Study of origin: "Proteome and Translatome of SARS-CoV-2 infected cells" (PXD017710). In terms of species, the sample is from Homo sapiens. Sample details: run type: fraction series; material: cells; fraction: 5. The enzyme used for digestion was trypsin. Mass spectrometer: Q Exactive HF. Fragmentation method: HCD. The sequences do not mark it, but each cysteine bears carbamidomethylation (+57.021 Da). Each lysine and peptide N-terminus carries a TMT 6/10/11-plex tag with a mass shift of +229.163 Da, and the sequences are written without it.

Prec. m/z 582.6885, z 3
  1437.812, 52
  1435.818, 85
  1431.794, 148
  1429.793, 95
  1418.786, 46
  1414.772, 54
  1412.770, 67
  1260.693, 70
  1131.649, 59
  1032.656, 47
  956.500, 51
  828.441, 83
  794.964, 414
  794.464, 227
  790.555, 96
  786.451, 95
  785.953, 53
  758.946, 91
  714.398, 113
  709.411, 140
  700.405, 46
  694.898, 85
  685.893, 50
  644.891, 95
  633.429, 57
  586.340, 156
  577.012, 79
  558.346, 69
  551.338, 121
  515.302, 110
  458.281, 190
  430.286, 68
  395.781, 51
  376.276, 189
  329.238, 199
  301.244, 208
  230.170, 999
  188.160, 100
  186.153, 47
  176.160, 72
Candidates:
- VEGAQNQGKK (secure, 99%)
Modifications: only the fixed ones
Molecular formula: C67[13C]12H135N18[15N]3O22
Calculated mass: 1745.0404 Da
Matched intensity: 60%
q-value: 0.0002
From protein: Ribosome-binding protein 1 (RRBP1, Q9P2E9)
Residues whose order the peaks leave open: G8-K9
Ions assigned: 230.170 (whole tag); 301.244 (a1); 329.238 (b1); 376.276 (y1); 395.781 (y3^2); 430.286 (a2); 458.281 (b2); 515.302 (b3); 558.346 (a4); 577.012 (precursor-NH3^3); 586.340 (b4); 644.891 (y8^2); 685.893 (b9^2); 700.405 (y9-H2O^2); 709.411 (y9^2); 714.398 (b5); 790.555 (y3); 828.441 (b6); 956.500 (b7); 1032.656 (y5)